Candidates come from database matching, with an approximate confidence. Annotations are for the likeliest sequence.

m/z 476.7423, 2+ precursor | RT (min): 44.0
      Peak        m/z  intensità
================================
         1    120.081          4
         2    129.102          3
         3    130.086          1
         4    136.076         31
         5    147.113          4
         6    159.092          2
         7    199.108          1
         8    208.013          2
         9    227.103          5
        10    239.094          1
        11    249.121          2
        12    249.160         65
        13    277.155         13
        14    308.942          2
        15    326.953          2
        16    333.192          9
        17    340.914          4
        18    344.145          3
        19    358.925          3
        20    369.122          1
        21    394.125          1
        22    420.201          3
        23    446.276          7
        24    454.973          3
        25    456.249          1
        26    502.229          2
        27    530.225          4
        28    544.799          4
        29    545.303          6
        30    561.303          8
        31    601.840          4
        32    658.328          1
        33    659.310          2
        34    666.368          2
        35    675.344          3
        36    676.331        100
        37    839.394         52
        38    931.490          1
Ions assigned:
147.113,y1
333.192,y2
446.276,y3
561.303,y4
676.331,y5
839.394,y6
420.201,y6++
277.155,b2
129.102,y1-H2O
130.086,y1-NH3
659.310,y5-NH3
249.160,a2
344.145,internal-N[Deamidated]DL
394.125,internal-YN[Deamidated]D
530.225,internal-N[Deamidated]DLW
136.076,immonium Y
159.092,immonium W
Leading candidate: LYN[Deamidated]DLWK - 99%
Molecular formula: C46H65N9O13; Precursor error: -0.1 ppm; Explained intensity: 85%; Backbone bonds with an ion: 6 of 6; Protein: Conserved oligomeric Golgi complex subunit 5 (COG5, Q9UP83); Residues: 419-425; Taxon: Homo sapiens; Measured neutral mass: 951.470 Da

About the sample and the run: The sample was sourced from Homo sapiens. The sample was digested using trypsin. Fragmentation mode: HCD.